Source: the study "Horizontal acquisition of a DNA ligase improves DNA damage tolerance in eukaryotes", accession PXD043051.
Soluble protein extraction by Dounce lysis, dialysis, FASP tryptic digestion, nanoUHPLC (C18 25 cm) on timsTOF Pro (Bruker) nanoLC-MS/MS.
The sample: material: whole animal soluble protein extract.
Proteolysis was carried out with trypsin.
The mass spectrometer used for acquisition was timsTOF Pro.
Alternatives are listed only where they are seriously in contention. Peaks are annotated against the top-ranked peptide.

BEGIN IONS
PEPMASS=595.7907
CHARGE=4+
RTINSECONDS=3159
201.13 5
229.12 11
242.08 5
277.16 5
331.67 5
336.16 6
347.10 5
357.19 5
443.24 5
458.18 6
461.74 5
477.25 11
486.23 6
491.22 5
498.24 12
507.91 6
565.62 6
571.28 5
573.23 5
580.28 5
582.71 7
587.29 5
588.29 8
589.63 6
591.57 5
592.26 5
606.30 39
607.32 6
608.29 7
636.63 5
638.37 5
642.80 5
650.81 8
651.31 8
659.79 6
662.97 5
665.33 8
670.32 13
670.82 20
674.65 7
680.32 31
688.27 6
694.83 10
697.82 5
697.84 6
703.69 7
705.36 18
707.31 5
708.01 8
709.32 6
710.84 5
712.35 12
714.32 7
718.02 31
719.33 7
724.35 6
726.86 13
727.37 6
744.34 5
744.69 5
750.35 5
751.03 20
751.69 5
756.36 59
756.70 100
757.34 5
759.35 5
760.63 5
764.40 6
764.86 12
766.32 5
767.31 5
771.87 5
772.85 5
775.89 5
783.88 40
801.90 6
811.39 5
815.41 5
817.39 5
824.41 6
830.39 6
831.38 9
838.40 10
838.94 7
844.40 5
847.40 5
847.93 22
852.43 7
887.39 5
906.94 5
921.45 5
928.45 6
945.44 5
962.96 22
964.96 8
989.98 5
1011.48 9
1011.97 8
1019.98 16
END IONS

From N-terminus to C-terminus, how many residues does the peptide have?
Number of residues: 20.

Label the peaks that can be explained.
y4 = 477.25; y5 = 606.30; y6 = 705.36; y7 = 852.43; y11 2+ = 670.32; y12 2+ = 726.86; y13 2+ = 783.88; y14 2+ = 847.93; y14 3+ = 565.62; y16 2+ = 962.96; y17 2+ = 1019.98; y17 3+ = 680.32; y18 3+ = 718.02; y19 3+ = 756.36; b2 = 229.12; b5 = 571.28; b8 = 928.45; b13 2+ = 764.86; b14 2+ = 838.40; y5-H2O = 588.29; y14-H2O 2+ = 838.94; y17-NH3 2+ = 1011.48; int EGC(+57.02) = 347.10; y11 2+ iso1 = 670.82; y19 3+ iso1 = 756.70

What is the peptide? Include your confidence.
LDLNDDKNISRDEFVEGC(+57.02)LK
Certainty: almost certain, 99%
Other candidates: none found

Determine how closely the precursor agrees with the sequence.
-1.7 ppm, based on a calculated m/z of 595.7917.

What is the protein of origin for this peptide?
EF-hand domain-containing protein (XAT740_LOCUS58237, A0A816G1Y3, Adineta ricciae), residues 159 to 178 (not unique: other genes encoding it, 4).